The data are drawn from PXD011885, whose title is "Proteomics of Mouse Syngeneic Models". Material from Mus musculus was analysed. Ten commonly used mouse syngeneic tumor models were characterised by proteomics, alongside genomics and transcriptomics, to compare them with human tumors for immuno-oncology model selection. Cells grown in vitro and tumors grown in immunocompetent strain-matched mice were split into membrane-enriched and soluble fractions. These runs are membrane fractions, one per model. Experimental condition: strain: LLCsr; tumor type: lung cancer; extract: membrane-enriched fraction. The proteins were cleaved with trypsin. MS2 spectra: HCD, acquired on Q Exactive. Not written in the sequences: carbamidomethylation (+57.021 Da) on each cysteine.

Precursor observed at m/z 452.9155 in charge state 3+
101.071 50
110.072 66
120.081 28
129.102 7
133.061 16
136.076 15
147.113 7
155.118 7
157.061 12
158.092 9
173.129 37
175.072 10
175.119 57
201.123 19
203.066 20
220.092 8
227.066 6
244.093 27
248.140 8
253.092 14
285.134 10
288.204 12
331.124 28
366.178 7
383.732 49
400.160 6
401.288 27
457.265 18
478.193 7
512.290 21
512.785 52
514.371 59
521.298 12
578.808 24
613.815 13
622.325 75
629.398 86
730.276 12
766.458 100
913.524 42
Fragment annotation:
| m/z | ion |
|---|---|
| 175.119 | y1 +R |
| 288.204 | y2 +I |
| 401.288 | y3 +L |
| 514.371 | y4 +I |
| 629.398 | y5 +D |
| 766.458 | y6 +H |
| 383.732 | y6++ |
| 913.524 | y7 +F |
| 457.265 | y7++ |
| 521.298 | y8++ +Q |
| 578.808 | y9++ +D |
| 622.325 | y10++ +S |
| 201.123 | b2 +LS |
| 158.092 | y1-NH3 |
| 512.290 | y8-H2O++ |
| 512.785 | y8-NH3++ |
| 613.815 | y10-NH3++ |
| 173.129 | a2 |
| 175.072 | internal-SD-CO |
| 203.066 | internal-SD |
| 244.093 | internal-DQ |
| 253.092 | internal-HD |
| 285.134 | internal-FH |
| 331.124 | internal-SDQ |
| 366.178 | internal-HDI |
| 400.160 | internal-FHD |
| 478.193 | internal-SDQF |
| 101.071 | imm. Q |
| 110.072 | imm. H |
| 120.081 | imm. F |
Candidate sequences:
- LSDQFHDILIR [secure]
Monoisotopic mass: 1355.7197 Da
Bonds covered: 10 of 10
Source protein: Programmed cell death protein 6 (Pdcd6, P12815)
Residues: 126-136
Species: Mus musculus
Residues whose order the peaks leave open: none